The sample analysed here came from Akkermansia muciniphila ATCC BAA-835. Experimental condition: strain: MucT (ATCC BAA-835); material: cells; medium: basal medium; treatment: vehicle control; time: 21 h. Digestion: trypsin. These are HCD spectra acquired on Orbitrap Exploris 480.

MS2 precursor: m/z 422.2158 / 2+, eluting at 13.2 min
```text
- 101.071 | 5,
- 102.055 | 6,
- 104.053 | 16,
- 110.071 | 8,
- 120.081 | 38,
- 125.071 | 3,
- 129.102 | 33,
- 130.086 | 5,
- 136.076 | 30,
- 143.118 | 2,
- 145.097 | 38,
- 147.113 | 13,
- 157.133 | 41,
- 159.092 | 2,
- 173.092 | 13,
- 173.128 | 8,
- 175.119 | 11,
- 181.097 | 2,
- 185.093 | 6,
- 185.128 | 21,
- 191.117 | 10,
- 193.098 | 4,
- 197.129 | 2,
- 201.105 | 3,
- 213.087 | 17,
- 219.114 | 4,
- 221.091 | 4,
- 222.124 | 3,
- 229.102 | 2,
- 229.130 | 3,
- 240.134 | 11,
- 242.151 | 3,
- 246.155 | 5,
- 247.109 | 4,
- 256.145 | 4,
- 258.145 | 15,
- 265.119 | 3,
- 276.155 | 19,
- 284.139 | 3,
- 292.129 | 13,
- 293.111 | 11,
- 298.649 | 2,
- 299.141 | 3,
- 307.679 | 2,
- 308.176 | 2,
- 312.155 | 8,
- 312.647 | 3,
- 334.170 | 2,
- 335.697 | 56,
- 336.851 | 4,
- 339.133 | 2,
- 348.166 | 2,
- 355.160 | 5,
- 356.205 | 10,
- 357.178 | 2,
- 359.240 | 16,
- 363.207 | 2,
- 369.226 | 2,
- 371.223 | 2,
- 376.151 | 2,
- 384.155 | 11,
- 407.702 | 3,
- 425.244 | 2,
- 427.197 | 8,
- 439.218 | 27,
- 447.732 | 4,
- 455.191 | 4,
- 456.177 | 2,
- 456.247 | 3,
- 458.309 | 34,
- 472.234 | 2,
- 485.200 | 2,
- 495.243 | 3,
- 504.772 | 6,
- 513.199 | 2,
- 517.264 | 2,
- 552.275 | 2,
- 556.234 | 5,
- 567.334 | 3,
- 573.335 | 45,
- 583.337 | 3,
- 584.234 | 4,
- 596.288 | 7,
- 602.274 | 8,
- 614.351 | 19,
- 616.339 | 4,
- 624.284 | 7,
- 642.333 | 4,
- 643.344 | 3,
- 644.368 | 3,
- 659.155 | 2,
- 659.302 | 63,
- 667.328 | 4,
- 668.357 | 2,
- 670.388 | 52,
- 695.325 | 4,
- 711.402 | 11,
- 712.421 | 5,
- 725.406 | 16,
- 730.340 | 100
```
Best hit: IAGYYEK
Confidence: confident, 99%
Molecular formula: C40H58N8O12
Matched intensity: 38%
Bond coverage: 6 of 6
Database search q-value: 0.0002
From protein: Transglutaminase-like domain-containing protein (Amuc_0769, B2UQ69)
Order not shown by the fragments: none
Fragment ions: y6 at 730.340 | y5 at 659.302 | a2 at 157.133 | y1-H2O at 129.102 | Y immonium at 136.076 | y3 at 439.218 | b2 at 185.128 | y2 at 276.155 | y2-H2O at 258.145 | internal AGY at 292.129 | y1 at 147.113 | internal GYY at 384.155 | E immonium at 102.055 | y1-NH3 at 130.086 | internal AGYY at 455.191 | b3 at 242.151 | internal YYE at 456.177 | internal GYYE at 513.199